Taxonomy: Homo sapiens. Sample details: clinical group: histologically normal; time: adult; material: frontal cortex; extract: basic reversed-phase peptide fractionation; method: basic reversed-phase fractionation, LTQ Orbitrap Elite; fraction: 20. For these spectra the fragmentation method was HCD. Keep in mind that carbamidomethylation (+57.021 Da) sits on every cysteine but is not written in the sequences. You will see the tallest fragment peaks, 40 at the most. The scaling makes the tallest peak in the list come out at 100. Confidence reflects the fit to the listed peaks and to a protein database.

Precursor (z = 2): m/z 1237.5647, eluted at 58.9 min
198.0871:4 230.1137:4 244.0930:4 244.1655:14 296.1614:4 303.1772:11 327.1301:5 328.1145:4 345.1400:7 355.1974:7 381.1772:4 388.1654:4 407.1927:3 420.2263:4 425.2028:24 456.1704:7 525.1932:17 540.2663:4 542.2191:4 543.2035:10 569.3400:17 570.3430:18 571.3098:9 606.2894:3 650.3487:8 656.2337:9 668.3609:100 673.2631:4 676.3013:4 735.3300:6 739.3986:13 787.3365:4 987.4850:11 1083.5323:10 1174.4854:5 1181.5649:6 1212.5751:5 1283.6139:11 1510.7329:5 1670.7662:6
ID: QTDQSMICNLAESEQAPPTEPK (confidence 99%)
Elemental formula: C101H164N28O40S2 | Precursor error: +1.9 ppm | Share of listed intensity explained: 70% | Bond coverage: 11 of 21 | Protein: Amphiphysin (AMPH, P49418) | Residues: 415-436 | Species: Homo sapiens | Order taken from the database: Q1-T2, Q4-I7, N9-L10, S13-Q15, P18-E20, P21-K22
Fragment assignments:
  230.1137 b2
  244.0930 internal-DQ
  244.1655 y2
  296.1614 internal-PPT
  327.1301 b3-H2O
  328.1145 b3-NH3
  345.1400 b3
  355.1974 y3-H2O
  388.1654 internal-ICN
  425.2028 internal-PPTE
  456.1704 b4-NH3
  542.2191 b5-H2O
  543.2035 b5-NH3
  571.3098 y5
  650.3487 y6-H2O
  668.3609 y6
  673.2631 b6-H2O
  739.3986 y7
  787.3365 b7-NH3
  1083.5323 y10
  1174.4854 b10-NH3
  1212.5751 y11
  1283.6139 y12
  1510.7329 y14
  1670.7662 y15